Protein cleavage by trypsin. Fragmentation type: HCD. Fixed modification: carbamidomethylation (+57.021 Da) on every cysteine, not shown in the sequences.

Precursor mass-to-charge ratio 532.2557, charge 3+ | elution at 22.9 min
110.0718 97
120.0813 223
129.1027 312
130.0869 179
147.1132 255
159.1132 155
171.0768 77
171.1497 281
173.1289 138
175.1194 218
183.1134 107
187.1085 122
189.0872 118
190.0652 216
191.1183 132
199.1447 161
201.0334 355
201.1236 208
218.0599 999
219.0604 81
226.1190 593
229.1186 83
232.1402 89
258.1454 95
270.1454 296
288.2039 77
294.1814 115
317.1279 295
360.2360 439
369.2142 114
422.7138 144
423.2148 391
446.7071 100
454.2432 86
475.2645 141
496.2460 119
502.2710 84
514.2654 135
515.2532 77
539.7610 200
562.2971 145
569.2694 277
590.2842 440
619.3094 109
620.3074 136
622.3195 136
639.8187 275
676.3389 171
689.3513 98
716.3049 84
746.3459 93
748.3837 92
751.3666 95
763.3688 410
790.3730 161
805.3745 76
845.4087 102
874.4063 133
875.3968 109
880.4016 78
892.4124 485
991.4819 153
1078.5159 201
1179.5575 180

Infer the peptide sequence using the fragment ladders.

Precursor m/z = 532.2557, charge = 3+, neutral mass = 1593.745 Da.

In the y series, reading runs from the C-terminus and begins at water plus a proton (19.018):
y1 147.1132: +128.0954 = K
y3 360.2360: +213.1228 = tentatively G + R, or N + V, order unknown
y4 475.2645: +115.0285 = possibly D
y5 562.2971: +87.0326 = S
y6 676.3389: +114.0418 = N
y7 763.3688: +87.0299 = S
y8 892.4124: +129.0436 = E
y9 991.4819: +99.0695 = V
y10 1078.5159: +87.0340 = S
y11 1179.5575: +101.0416 = T
Between the last y ion and the whole peptide (MH+): 415.20 = residues left unassigned

b ions in order from the N-terminus, measured from a proton (1.007):
b2 218.0599: +217.0526 = tentatively C(+57.02) + G, order unknown
b3 317.1279: +99.0680 = V

Across the two ladders, b 317.1279 to the complement of y 1179.5575: 99.07 = V

The steps fix [gap 217.0526]VVTSVESNS[gap 115.0285][gap 213.1228]K, where a mass stands for residues that they leave open.

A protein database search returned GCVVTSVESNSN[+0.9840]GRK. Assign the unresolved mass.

The gap of 217.0526 is GC[+57.0215], calculated 217.052.
The gap of 115.0285 is N[+0.9840], calculated 115.027.
The gap of 213.1228 is GR, calculated 213.123.
Whole peptide: calculated 1593.742 Da, measured 1593.745.

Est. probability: 0.99
Matched peaks: b2 = 218.0599, y8 = 892.4124, y11^2+ = 590.2842, y3 = 360.2360, y7 = 763.3688, y1-H2O = 129.1027, b3 = 317.1279, internal-VV-CO = 171.1497, y12^2+ = 639.8187, y1 = 147.1132, a2 = 190.0652, internal-VT = 201.1236, y10 = 1078.5159, y10^2+ = 539.7610, y11 = 1179.5575, y1-NH3 = 130.0869, y6 = 676.3389, internal-VV = 199.1447, internal-SV-CO = 159.1132, y9 = 991.4819, y5 = 562.2971, y4 = 475.2645, internal-VT-CO = 173.1289, y8-H2O = 874.4063, internal-SV = 187.1085, y9^2+ = 496.2460, internal-TS = 189.0872, internal-VT-H2O = 183.1134, y8^2+ = 446.7071, y13^2+ = 689.3513, y7-NH3 = 746.3459, internal-VE = 229.1186, internal-TS-H2O = 171.0768